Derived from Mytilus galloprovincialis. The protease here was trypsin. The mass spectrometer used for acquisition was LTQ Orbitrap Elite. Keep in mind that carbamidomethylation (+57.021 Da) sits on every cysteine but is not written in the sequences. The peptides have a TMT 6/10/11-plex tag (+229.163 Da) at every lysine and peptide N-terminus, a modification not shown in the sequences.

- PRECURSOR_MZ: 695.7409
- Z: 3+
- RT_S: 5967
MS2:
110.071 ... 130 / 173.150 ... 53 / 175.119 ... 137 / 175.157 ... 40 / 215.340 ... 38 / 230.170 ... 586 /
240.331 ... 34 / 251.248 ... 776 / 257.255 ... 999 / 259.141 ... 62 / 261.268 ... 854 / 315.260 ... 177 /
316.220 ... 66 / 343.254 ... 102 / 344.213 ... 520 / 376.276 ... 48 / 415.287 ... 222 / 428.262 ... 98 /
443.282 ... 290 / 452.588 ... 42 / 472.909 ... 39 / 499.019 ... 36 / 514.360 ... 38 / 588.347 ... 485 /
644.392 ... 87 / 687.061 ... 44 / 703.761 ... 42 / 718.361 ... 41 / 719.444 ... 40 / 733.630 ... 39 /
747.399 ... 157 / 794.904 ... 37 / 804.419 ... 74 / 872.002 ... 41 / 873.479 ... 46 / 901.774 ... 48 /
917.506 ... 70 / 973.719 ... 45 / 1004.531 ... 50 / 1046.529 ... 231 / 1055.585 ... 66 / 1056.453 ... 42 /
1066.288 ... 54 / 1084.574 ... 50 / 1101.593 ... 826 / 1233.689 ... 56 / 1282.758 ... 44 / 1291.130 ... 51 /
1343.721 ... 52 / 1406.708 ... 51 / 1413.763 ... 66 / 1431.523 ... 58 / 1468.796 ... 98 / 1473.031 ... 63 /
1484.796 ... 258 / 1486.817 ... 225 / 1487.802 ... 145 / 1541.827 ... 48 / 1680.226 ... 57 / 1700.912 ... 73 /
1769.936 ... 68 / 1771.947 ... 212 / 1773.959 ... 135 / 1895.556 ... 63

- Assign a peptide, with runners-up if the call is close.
  NVPSKPSLTDAQITR
Match confidence: near certain

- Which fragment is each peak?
  175.119 is y1; 230.170 is cleaved tag; 259.141 is y2-NH3; 316.220 is a1; 344.213 is b1; 415.287 is a2; 443.282 is b2; 588.347 is y5; 804.419 is y7; 917.506 is y8; 1004.531 is y9; 1101.593 is y10

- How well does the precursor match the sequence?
  Expected m/z 695.7405; deviation +0.6 ppm.

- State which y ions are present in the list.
  y1, y5, y7, y8, y9 and y10.